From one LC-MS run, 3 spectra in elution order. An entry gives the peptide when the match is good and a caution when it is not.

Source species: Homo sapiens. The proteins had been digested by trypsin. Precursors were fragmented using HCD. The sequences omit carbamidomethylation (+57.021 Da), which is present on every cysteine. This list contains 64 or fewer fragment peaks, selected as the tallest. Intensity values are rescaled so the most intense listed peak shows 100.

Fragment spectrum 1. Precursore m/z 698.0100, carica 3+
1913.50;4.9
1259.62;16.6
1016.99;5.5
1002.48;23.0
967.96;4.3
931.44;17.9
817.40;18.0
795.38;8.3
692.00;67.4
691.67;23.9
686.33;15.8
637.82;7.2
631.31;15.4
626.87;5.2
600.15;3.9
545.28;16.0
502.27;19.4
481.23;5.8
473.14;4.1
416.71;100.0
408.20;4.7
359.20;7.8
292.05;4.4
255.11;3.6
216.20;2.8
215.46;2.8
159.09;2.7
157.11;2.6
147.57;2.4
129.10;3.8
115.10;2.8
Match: RRQFEDEKANWEAQQR as its M+1 isotope - highly likely, 90%
Calculated monoisotopic mass: 2090.0042 Da
Protein's organism: Homo sapiens
Observed mass: 2091.008 Da (M+1 peak)
Residues whose order the peaks leave open: Q3-E5, A13-R16
Fragment matches:
b6++ 416.71
parent-NH3+++ 692.00
parent-H2O+++ 691.67
y8 1002.48
y4 502.27
y6 817.40
y7 931.44
y10 1259.62
b8++ 545.28
y5 631.31
b12++ 795.38
b5++ 359.20
b10++ 637.82
b7++ 481.23
b6-NH3++ 408.20
y15++ 967.96
imm W 159.09
b2++ 157.11

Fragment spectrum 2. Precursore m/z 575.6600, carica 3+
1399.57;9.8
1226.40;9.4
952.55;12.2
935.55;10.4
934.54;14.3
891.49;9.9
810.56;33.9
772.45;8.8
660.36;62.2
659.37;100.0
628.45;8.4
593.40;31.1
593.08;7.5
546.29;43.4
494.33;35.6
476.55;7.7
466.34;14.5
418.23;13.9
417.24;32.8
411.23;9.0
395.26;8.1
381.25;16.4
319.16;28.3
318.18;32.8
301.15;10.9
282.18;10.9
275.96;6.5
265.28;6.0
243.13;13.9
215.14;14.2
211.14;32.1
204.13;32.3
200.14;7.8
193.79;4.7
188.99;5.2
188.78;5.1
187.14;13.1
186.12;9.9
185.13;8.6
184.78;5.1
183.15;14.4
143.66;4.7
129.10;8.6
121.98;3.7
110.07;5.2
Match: LPLAVVGSNTIIEVNGK as its M+1 isotope - about even, 45% / LPLAVVGSN(deam)TIIEVNGK - about even, 45%
Protein's organism: Homo sapiens
Observed mass: 1723.958 Da (M+1 peak)
Fragment matches (best match):
y6 659.37
y5 546.29
b5 494.33
y3 318.18
y4 417.24
y2 204.13
b2 211.14
b6 593.40
PLAV internal 381.25
a5 466.34
a2 183.15
b10-H2O 934.54
TI internal 215.14
IE internal 243.13
TI-CO internal 187.14
b10 952.55
PLA internal 282.18
y3-NH3 301.15
y2-H2O 186.12
y7 772.45
y1-H2O 129.10
LA internal 185.13
b4 395.26

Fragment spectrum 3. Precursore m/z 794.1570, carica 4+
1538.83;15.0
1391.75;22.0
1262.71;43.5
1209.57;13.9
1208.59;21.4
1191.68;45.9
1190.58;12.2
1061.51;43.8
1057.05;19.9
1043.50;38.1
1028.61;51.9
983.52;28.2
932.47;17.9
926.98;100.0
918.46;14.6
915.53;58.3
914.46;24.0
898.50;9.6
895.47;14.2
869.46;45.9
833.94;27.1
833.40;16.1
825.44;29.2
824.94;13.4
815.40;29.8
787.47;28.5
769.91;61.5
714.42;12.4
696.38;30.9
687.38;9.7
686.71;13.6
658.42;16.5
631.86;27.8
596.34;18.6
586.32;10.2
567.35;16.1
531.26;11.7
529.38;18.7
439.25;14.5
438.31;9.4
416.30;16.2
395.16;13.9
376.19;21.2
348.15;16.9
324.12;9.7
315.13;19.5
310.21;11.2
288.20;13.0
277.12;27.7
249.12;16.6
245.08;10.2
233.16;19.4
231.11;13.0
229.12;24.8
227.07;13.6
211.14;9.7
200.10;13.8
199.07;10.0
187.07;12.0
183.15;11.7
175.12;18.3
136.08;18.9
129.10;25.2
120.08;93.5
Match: EDSYKPIVEFIDAQFEAYLQEELKIR - almost certain, 99%
Calculated monoisotopic mass: 3172.5968 Da
Precursor error: +0.6 ppm
Protein's organism: Homo sapiens
Observed mass: 3172.599 Da
Residues whose order the peaks leave open: E1-D2, S3-I7
Fragment matches:
y15++ 926.98
imm F 120.08
y12++ 769.91
y7 915.53
y8 1028.61
y9 1191.68
y14++ 869.46
b9 1061.51
y10 1262.71
b9-H2O 1043.50
y11++ 696.38
b7-H2O 815.40
y6 787.47
y16++ 983.52
y10++ 631.86
EF internal 277.12
y13++ 833.94
VE internal 229.12
b8-H2O 914.46
y11 1391.75
b10 1208.59
VEF internal 376.19
y17++ 1057.05
DAQ internal 315.13
imm Y 136.08
y4 529.38
y9++ 596.34
y1 175.12
b8 932.47
FEA internal 348.15
EF-CO internal 249.12
y5 658.42
y3 416.30
b7 833.40
y12 1538.83
y15-NH3++ 918.46
PIVE internal 439.25
AQ internal 200.10
b2-H2O 227.07
y13-H2O++ 824.94
y2 288.20
b10-H2O 1190.58
DA internal 187.07
b9++ 531.26
PI-CO internal 183.15
PIV internal 310.21
PIVEF internal 586.32
b2 245.08
PI internal 211.14
y11-H2O++ 687.38
y7-NH3 898.50
KPIV internal 438.31